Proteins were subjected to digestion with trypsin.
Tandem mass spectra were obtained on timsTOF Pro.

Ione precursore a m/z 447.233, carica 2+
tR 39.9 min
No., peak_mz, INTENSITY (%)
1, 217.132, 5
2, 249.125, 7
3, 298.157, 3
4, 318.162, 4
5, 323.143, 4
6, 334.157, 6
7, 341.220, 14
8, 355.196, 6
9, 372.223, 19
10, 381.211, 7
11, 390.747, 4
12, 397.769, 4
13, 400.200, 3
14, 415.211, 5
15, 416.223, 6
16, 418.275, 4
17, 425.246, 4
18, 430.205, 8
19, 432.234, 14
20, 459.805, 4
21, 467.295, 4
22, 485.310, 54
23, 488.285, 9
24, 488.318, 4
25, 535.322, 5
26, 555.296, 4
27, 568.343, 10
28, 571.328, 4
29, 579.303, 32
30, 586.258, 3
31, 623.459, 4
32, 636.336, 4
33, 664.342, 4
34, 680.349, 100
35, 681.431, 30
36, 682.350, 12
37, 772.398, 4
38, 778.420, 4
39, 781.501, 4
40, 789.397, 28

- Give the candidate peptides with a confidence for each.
  1. NVTFWAR (confidence 0.90)

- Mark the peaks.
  [(432.234, "y3+"), (579.303, "y4+"), (680.349, "y5+"), (415.211, "y3-NH3+"), (381.211, "y6-H2O++")]

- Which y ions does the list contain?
  y3, y4 and y5.

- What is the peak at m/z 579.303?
  The peak at m/z 579.303 belongs to y4+, i.e. the last 4 residues (FWAR), charge 1+.